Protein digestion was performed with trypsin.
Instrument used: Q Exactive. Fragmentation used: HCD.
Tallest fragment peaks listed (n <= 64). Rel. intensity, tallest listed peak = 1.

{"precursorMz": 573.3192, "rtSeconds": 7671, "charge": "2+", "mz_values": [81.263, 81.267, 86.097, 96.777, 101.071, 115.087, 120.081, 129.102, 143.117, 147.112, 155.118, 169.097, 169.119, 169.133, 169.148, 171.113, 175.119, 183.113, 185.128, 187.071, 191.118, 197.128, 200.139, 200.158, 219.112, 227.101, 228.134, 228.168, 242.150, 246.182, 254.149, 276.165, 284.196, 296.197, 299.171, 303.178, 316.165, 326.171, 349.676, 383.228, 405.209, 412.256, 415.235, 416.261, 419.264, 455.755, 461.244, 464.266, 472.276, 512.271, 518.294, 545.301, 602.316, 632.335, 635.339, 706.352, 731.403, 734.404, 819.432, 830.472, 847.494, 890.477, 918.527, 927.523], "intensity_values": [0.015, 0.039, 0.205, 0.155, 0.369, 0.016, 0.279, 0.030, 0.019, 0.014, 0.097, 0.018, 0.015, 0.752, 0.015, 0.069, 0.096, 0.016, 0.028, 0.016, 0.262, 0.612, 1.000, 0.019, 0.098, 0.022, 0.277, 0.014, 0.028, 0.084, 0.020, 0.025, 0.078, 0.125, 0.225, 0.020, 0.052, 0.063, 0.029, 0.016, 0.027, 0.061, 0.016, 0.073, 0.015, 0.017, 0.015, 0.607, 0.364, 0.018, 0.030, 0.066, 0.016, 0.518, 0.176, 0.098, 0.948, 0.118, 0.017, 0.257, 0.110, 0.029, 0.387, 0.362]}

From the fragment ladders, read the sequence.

The neutral mass is 1144.624 Da for the 2+ precursor at m/z 573.3192.

From a start of water plus a proton (19.018), the y ions read from the C-terminal end:
y1 175.119: +156.101 = R
y2 303.178: +128.059 = Q
y3 416.261: +113.083 = L/I
y4 545.301: +129.040 = E
y5 632.335: +87.034 = S
y6 731.403: +99.068 = V
y7 830.472: +99.069 = V
y8 927.523: +97.051 = P
MH+ - last y ion: 218.11 = tentatively A + F, order unknown

With a proton (1.007) as the starting point, the b ladder from the N-terminus reads:
b2 219.112: +218.105 = tentatively A + F, order unknown
b3 316.165: +97.053 = P
b4 415.235: +99.070 = V

Reading, N- to C-terminus: [218.105 Da]PVVSELQR (unresolved stretches are given as masses). L is written for L/I.

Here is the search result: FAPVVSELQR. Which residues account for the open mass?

FA accounts for the 218.105 gap (calc. 218.106).
Calculated mass 1144.624 Da; observed 1144.624 Da.

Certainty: 0.99
Peak labels:
  731.403 y6
  169.133 internal PV-CO
  197.128 internal PV
  464.266 y8++
  632.335 y5
  101.071 Q immonium
  927.523 y8
  120.081 F immonium
  191.118 a2
  830.472 y7
  86.097 L/I immonium
  296.197 internal PVV
  219.112 b2
  175.119 y1
  416.261 y3
  545.301 y4
  316.165 b3
  242.150 internal LQ
  303.178 y2
  169.097 internal AP
  512.271 internal PVVSE
  455.755 y8-NH3++
  415.235 b4
  383.228 internal PVVS